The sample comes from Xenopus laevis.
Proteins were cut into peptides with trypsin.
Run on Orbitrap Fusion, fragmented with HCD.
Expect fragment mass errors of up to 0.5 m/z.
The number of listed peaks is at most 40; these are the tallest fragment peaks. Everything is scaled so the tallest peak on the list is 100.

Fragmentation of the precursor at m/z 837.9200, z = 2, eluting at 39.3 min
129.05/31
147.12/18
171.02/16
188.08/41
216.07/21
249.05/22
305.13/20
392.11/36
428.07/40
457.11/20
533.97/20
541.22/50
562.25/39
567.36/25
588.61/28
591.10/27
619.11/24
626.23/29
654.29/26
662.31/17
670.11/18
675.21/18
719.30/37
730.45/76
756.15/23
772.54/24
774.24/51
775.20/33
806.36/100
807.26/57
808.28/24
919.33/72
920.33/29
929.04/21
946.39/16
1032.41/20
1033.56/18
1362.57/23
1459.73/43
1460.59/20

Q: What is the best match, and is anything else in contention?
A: NTPSDQLISGAAQSTGK (high)

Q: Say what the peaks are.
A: {"y1-H2O": 129.05, "y1": 147.12, "a2": 188.08, "b2": 216.07, "y3": 305.13, "y4": 392.11, "y6": 591.10, "b6-NH3": 626.23, "y7": 662.31, "y8": 719.30, "y15++": 730.45, "b7": 756.15, "y9": 806.36, "y9 iso1": 807.26, "y10": 919.33, "y10 iso1": 920.33, "y11": 1032.41, "y14": 1362.57, "y15": 1459.73, "y15 iso1": 1460.59}

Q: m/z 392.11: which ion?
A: At m/z 392.11 the ion is y4, which denotes the last 4 residues (STGK), charge 1+.